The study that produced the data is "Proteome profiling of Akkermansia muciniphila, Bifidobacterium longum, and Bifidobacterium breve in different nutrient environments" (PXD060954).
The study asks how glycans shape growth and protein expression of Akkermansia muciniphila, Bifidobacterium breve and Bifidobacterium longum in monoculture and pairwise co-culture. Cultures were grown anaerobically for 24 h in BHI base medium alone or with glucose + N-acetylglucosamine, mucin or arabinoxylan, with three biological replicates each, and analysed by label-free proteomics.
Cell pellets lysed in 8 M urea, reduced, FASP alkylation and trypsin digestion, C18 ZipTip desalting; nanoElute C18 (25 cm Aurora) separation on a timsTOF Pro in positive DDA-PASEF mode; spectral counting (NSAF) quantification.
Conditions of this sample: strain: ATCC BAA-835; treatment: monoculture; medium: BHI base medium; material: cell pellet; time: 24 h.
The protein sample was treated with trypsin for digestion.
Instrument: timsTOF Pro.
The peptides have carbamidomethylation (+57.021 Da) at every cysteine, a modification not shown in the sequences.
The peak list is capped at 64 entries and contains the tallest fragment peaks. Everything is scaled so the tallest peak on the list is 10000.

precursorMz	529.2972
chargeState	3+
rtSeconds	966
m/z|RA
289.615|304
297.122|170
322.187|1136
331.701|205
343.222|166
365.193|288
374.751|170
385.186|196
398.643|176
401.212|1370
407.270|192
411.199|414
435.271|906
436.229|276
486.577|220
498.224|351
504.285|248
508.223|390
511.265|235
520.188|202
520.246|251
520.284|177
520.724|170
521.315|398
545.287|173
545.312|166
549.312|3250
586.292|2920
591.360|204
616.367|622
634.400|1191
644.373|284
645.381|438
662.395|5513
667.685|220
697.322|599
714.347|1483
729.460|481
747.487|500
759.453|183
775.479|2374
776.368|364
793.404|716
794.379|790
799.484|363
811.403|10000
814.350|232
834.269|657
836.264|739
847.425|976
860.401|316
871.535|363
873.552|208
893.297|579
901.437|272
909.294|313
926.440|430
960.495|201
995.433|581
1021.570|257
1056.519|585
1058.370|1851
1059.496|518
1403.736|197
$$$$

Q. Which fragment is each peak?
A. 322.19 (b3) | 331.70 (b6++) | 365.19 (int HLN) | 401.21 (y3) | 411.20 (int PQGQ) | 435.27 (b4) | 436.23 (int AHLN) | 511.27 (y4-H2O) | 521.32 (a5) | 549.31 (b5) | 586.29 (y5) | 634.40 (a6) | 662.40 (b6) | 697.32 (y6-NH3) | 714.35 (y6) | 747.49 (a7) | 775.48 (b7) | 794.38 (y7-NH3) | 811.40 (y7)

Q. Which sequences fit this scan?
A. IAHLNLLPQGQPER (99%)

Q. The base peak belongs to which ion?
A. m/z 811.403 is identified as y7, representing the last 7 residues (PQGQPER), charge 1+.

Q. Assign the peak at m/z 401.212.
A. You are looking at y3 at m/z 401.212, which corresponds to the last 3 residues (PER), charge 1+.

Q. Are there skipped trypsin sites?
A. It has none.

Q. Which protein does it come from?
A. 4Fe-4S ferredoxin iron-sulfur binding domain protein (Amuc_0984, B2UQS8), residues 186 to 199.